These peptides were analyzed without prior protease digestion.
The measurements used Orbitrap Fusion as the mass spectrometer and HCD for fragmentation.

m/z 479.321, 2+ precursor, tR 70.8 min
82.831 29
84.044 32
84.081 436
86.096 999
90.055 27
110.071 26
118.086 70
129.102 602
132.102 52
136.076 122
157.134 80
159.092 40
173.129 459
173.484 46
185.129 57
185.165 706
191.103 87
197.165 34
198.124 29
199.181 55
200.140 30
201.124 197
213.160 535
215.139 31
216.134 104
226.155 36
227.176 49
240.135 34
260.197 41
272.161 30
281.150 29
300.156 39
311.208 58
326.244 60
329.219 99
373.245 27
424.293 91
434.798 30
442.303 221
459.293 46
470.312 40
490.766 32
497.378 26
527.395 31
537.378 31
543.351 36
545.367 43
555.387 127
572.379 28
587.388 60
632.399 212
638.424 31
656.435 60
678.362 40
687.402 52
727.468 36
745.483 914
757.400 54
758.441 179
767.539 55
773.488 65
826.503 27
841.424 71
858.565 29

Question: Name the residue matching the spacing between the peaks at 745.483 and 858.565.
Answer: Between the peaks lies a gap of 113.082, matching leucine or isoleucine (L/I), for which the residue mass is 113.084.

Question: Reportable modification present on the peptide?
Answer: No modifications to list.

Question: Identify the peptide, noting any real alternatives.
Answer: VILSKILTA
ID confidence: 99%

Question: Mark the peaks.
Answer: 84.081 (imm. K-NH3) | 86.096 (imm. L/I) | 90.055 (y1) | 173.129 (LS-CO internal) | 185.165 (a2) | 191.103 (y2) | 198.124 (SK-H2O internal) | 199.181 (IL-CO internal) | 201.124 (LS internal) | 213.160 (b2) | 215.139 (LT internal) | 216.134 (SK internal) | 227.176 (IL internal) | 311.208 (LSK-H2O internal) | 326.244 (b3) | 329.219 (LSK internal) | 373.245 (y7^2+) | 434.798 (b8^2+) | 442.303 (ILSK internal) | 470.312 (precursor-H2O^2+) | 545.367 (y5) | 632.399 (y6) | 727.468 (y7-H2O) | 745.483 (y7) | 767.539 (b7) | 858.565 (y8)

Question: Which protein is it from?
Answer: Rapamycin-insensitive companion of mTOR (RICTOR, Q6R327), residues 715 to 723.